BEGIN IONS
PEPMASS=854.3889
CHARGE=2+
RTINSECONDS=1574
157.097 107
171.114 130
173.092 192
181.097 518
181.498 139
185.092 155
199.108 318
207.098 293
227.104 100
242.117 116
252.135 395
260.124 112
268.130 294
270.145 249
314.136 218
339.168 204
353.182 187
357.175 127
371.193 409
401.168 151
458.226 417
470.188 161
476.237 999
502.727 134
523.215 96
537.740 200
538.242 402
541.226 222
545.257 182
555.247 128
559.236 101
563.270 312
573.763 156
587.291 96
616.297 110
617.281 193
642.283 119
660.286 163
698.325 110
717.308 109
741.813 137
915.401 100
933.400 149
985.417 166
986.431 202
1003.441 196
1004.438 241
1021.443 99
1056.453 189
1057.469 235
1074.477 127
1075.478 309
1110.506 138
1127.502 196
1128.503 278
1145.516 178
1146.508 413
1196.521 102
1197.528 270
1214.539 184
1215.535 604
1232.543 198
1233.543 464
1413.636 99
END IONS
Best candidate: SPESSATGGTGAAASPTATS [99%]
Mods: none; Explained intensity: 47%; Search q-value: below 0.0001; Protein match: Formate-nitrite transporter 1 (TGME49_209800, A0A125YSC7); Position in protein: 393-412; Species: Toxoplasma gondii; Measured neutral mass: 1706.763 Da
Peak labels:
m/z 157.097: a2+
m/z 185.092: b2+
m/z 207.098: y2+
m/z 252.135: int. PTA-H2O
m/z 260.124: y3-H2O+
m/z 270.145: int. PTA
m/z 314.136: b3+
m/z 357.175: int. ASPT
m/z 371.193: int. PTAT
m/z 401.168: b4+
m/z 458.226: y5-H2O+
m/z 470.188: b5-H2O+
m/z 476.237: y5+
m/z 541.226: b6-H2O+
m/z 545.257: y6-H2O+
m/z 559.236: b6+
m/z 563.270: y6+
m/z 616.297: y7-H2O+
m/z 660.286: b7+
m/z 717.308: b8+
m/z 985.417: b12-H2O+
m/z 1003.441: b12+
m/z 1004.438: b12+ isotope
m/z 1056.453: b13-H2O+
m/z 1074.477: b13+
m/z 1127.502: b14-H2O+
m/z 1145.516: b14+
m/z 1214.539: b15-H2O+
m/z 1232.543: b15+

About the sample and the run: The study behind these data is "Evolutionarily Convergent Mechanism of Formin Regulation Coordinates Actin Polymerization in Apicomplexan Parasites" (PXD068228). The sample was sourced from Toxoplasma gondii ME49. Experimental condition: strain: ME49; extract: in-gel tryptic digest. Proteins were subjected to digestion with trypsin. Data acquired on Orbitrap Eclipse.